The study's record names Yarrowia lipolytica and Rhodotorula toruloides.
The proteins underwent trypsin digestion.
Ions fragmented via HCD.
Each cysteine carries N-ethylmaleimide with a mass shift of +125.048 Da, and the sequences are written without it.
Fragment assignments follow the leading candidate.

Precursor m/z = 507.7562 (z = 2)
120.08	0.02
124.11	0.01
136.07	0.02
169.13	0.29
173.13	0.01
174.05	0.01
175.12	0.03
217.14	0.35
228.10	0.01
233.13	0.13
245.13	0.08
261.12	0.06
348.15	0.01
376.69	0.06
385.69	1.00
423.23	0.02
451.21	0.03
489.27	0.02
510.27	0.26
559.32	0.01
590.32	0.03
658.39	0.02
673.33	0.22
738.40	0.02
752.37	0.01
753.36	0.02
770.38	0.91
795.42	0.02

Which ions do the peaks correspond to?
| m/z | ion |
|---|---|
| 175.12 | y1 |
| 423.23 | y3 |
| 510.27 | y4 |
| 673.33 | y5 |
| 770.38 | y6 |
| 385.69 | y6++ |
| 451.21 | y7++ |
| 245.13 | b2 |
| 752.37 | y6-H2O |
| 753.36 | y6-NH3 |
| 376.69 | y6-H2O++ |
| 217.14 | a2 |
| 233.13 | int PY-CO |
| 261.12 | int PY |
| 348.15 | int PYS |
| 120.08 | F immonium |
| 136.07 | Y immonium |

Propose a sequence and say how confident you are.
LMPYSTFR 99%

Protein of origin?
DNA-directed RNA polymerase subunit (RHTO0S_10e07690g, A0A061B639, Rhodotorula toruloides), residues 474 to 481; it is shared, with other genes numbering 3.